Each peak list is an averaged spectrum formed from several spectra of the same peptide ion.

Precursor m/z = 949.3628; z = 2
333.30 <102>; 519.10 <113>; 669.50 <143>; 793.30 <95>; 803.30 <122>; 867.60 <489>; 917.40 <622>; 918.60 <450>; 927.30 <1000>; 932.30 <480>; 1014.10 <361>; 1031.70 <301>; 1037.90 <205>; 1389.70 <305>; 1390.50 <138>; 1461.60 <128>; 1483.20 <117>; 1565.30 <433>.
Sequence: M(+15.99)DVM(+15.99)C(+57.02)QSM(+15.99)SFNADGTR
Probability correct: 90%
Elemental formula: C72H116N22O30S4
Cleavages seen: 5 of 15
Protein match: Coronin-like protein crn1 (crn1, O13923)
Residues: 175-190
Organism: Schizosaccharomyces pombe
Residues whose order the peaks leave open: M1-M4, Q6-M8, S9-N11, A12-D13, G14-R16
Matched peaks: [(867.60, "y8"), (1389.70, "y12"), (1031.70, "b8"), (669.50, "b5"), (1390.50, "y12 13C"), (519.10, "y5"), (333.30, "y3")]

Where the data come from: The sample comes from Schizosaccharomyces pombe. Fragmentation method: CID. Fragment masses are of low resolution, good to about 0.5 m/z.